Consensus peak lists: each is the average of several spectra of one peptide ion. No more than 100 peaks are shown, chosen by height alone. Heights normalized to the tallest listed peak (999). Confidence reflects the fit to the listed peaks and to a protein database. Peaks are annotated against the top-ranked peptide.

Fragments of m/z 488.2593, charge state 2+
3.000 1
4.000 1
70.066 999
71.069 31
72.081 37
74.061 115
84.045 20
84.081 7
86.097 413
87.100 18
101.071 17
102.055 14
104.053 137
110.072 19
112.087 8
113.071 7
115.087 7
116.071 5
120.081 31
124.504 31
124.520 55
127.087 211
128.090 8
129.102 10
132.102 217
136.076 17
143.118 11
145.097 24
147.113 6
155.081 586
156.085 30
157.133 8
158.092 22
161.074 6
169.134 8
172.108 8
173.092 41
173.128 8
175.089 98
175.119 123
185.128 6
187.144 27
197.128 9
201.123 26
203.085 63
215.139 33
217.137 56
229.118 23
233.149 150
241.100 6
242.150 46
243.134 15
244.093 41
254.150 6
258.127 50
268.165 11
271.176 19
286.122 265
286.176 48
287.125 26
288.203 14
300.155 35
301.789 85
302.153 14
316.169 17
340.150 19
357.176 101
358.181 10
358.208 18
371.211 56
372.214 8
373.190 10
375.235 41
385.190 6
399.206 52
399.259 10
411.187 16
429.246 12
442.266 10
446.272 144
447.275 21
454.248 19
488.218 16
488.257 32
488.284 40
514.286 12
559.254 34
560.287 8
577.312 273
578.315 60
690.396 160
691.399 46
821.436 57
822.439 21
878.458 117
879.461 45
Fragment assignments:
y1 175.119
y2 288.203
y3 375.235
y4 446.272
y5 577.312
y6 690.396
y7 821.436
y8 878.458
b2 155.081
b3 286.122
b4 399.206
y1-17 158.092
y2-17 271.176
y3-17 358.208
y4-17 429.246
y5-17 560.287
a2 127.087
a3 258.127
a4 371.211
prec^2 488.257
SL-28 internal 173.128
MA-28 internal 175.089
SL internal 201.123
MA internal 203.085
GML internal 302.153
LMA internal 316.169
imm P 70.066
imm L/I 86.097
imm M 104.053
imm R-17 112.087
imm P M+1 71.069
imm L/I M+1 87.100
a2 M+1 128.090
b2 M+1 156.085
b3 M+1 287.125
a4 M+1 372.214
y4 M+1 447.275
y5 M+1 578.315
y6 M+1 691.399
y7 M+1 822.439
y8 M+1 879.461
Leading candidate: PGMLMASLR
P(correct): 99%
Competing matches: none found
Modifications: none
Molecular formula: C41H74N12O11S2
Monoisotopic mass: 974.5041 Da
Intensity explained: 73%

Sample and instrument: Species of origin: Escherichia coli. The technique used to fragment the peptides was HCD.